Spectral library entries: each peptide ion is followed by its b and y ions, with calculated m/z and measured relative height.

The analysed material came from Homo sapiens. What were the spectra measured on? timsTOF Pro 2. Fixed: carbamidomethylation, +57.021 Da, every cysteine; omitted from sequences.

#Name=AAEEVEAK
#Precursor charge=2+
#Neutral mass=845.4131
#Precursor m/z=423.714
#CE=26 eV
218.15 : 9.2% [y2]
347.19 : 34.4% [y3]
401.17 : 28.2% [b4]
446.26 : 21.6% [y4]
575.30 : 35.9% [y5]
629.28 : 29.3% [b6]
704.35 : 100.0% [y6]
775.38 : 18.3% [y7]
//

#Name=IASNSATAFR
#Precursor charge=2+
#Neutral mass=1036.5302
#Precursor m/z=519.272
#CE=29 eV
322.19 : 48.0% [y2]
386.20 : 16.6% [b4]
393.22 : 20.2% [y3]
494.27 : 65.9% [y4]
565.31 : 26.0% [y5]
652.34 : 43.5% [y6]
716.36 : 21.1% [b8]
766.38 : 54.7% [y7]
853.42 : 100.0% [y8]
924.45 : 51.1% [y9]
//

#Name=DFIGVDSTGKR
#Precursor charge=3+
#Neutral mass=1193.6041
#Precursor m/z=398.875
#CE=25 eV
263.10 : 100.0% [b2]
303.21 : 45.6% [y2]
360.24 : 45.6% [y3]
548.32 : 52.2% [y5]
663.34 : 55.6% [y6]
762.41 : 56.7% [y7]
819.43 : 84.4% [y8]
//

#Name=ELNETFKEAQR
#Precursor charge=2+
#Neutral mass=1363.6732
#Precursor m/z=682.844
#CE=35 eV
357.18 : 40.0% [b3]
587.27 : 84.0% [b5]
778.42 : 100.0% [y6]
862.43 : 92.0% [b7]
879.47 : 40.0% [y7]
991.47 : 61.3% [b8]
1008.51 : 80.0% [y8]
1062.51 : 65.3% [b9]
//

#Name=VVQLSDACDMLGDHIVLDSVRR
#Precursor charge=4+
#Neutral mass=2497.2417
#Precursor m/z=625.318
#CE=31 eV
327.20 : 40.4% [b3]
422.75 : 29.8% [y7^2]
517.32 : 34.6% [y4]
547.83 : 42.3% [y9^2]
605.34 : 38.9% [y10^2]
632.35 : 25.5% [y5]
633.85 : 43.3% [y11^2]
690.39 : 34.1% [y12^2]
755.91 : 37.0% [y13^2]
813.43 : 100.0% [y14^2]
844.50 : 25.0% [y7]
893.44 : 32.2% [y15^2]
1029.99 : 40.9% [y18^2]
1094.64 : 12.5% [y9]
1119.48 : 30.3% [b10]
//

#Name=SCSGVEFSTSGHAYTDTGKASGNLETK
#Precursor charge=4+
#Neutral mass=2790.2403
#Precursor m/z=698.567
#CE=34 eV
377.20 : 17.5% [y3]
392.12 : 13.3% [b4]
490.29 : 34.3% [y4]
491.19 : 39.2% [b5]
502.77 : 69.9% [y10^2]
553.30 : 100.0% [y11^2]
604.33 : 51.8% [y5]
620.23 : 29.5% [b6]
661.33 : 54.2% [y13^2]
661.35 : 44.0% [y6]
742.86 : 45.8% [y14^2]
748.38 : 14.5% [y7]
778.38 : 30.7% [y15^2]
819.42 : 41.6% [y8]
846.91 : 35.5% [y16^2]
854.33 : 25.9% [b8]
875.42 : 47.0% [y17^2]
918.94 : 50.0% [y18^2]
947.52 : 18.1% [y9]
969.46 : 45.8% [y19^2]
1004.54 : 41.0% [y10]
1012.98 : 42.8% [y20^2]
1042.41 : 44.0% [b10]
1086.51 : 24.1% [y21^2]
1105.58 : 12.0% [y11]
1151.04 : 28.3% [y22^2]
1200.57 : 34.9% [y23^2]
1321.66 : 12.6% [y13]
1555.76 : 31.9% [y15]
//

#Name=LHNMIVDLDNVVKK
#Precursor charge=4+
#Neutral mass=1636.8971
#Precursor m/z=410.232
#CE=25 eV
251.15 : 21.3% [b2]
275.21 : 18.5% [y2]
365.19 : 100.0% [b3]
374.28 : 24.5% [y3]
465.77 : 37.0% [y8^2]
473.34 : 19.8% [y4]
496.23 : 28.5% [b4]
587.39 : 8.1% [y5]
609.32 : 33.5% [b5]
702.41 : 51.7% [y6]
708.39 : 11.6% [b6]
815.50 : 15.7% [y7]
930.53 : 28.2% [y8]
1029.59 : 8.8% [y9]
//

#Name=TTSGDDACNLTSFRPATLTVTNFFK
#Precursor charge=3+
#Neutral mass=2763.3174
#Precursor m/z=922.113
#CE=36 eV
294.18 : 64.9% [y2]
347.16 : 70.2% [b4]
462.18 : 100.0% [b5]
555.29 : 51.1% [y4]
577.21 : 92.4% [b6]
619.84 : 59.5% [y11^2]
648.25 : 56.5% [b7]
656.34 : 58.0% [y5]
697.89 : 59.5% [y12^2]
755.41 : 44.3% [y6]
763.83 : 55.0% [b14^2]
771.43 : 90.8% [y13^2]
808.28 : 60.3% [b8]
814.94 : 85.5% [y14^2]
847.88 : 76.3% [b16^2]
856.46 : 40.5% [y7]
865.47 : 52.7% [y15^2]
922.01 : 53.4% [y16^2]
922.32 : 32.8% [b9]
954.94 : 44.3% [b18^2]
969.54 : 38.9% [y8]
979.03 : 61.1% [y17^2]
1035.40 : 55.7% [b10]
1055.00 : 32.1% [b20^2]
1059.05 : 67.2% [y18^2]
1070.59 : 29.8% [y9]
1094.56 : 77.1% [y19^2]
1105.52 : 64.9% [b21^2]
1136.45 : 35.9% [b11]
1152.08 : 55.0% [y20^2]
1209.59 : 51.1% [y21^2]
1238.10 : 89.3% [y22^2]
1238.68 : 29.8% [y11]
1281.62 : 86.3% [y23^2]
1332.14 : 40.5% [y24^2]
//